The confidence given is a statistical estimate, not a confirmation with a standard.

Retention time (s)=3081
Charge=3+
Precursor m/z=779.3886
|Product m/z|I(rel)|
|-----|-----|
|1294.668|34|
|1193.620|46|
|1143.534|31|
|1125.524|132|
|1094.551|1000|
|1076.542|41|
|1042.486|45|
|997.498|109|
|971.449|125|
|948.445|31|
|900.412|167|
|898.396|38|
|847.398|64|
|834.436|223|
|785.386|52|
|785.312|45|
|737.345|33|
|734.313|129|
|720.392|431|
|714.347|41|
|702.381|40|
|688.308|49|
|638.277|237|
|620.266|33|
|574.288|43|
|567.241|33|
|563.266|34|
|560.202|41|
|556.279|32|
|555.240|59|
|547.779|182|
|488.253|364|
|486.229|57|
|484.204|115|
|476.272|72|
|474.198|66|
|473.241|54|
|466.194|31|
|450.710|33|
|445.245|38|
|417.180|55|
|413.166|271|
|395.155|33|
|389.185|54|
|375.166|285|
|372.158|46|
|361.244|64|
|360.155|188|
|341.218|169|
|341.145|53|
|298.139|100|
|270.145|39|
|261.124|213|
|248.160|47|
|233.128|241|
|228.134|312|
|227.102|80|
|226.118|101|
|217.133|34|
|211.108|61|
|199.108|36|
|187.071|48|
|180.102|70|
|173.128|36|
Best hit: VQIM(+15.99)PEADAATVPYNPFDLTK (confident, 99%)
Molecular formula: C105H162N24O34S
Theoretical neutral mass: 2335.1406 Da
Precursor mass error: +1.4 ppm
Bonds covered: 16 of 20
From protein: Catalase (catA, Q3LSM1)
Residues: 259-279
Taxon: Aliivibrio salmonicida
Residues whose order the peaks leave open: V1-Q2, P5-E6, P16-F17, T20-K21
Peak annotations: y2 248.160; y3 361.244; y4 476.272; y6 720.392; y7 834.436; y8 997.498; y9 1094.551; y9^2+ 547.779; y10 1193.620; y11 1294.668; b2 228.134; b3 341.218; b4 488.253; b6 714.347; b7 785.386; b8 900.412; b9 971.449; b10 1042.486; b11 1143.534; y6-18 702.381; y9-18 1076.542; b2-17 211.108; b11-18 1125.524; int(AD) 187.071; int(PE-28) 199.108; int(PE) 227.102; int(IM(+15.99)) 261.124; int(PEA) 298.139; int(PFD) 360.155; int(PYN) 375.166; int(QIM(+15.99)) 389.185; int(PEAD) 413.166; int(PFDL) 473.241; int(NPFD) 474.198; int(PEADA) 484.204; int(PEADAA) 555.240; int(PFDLT) 574.288; int(PYNPFD) 734.313

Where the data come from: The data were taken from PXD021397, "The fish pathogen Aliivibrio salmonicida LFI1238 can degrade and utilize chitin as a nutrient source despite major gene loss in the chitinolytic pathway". The material is from Aliivibrio salmonicida LFI1238. Protein digestion was performed with trypsin. Tandem mass spectra were obtained on Q Exactive by means of HCD fragmentation.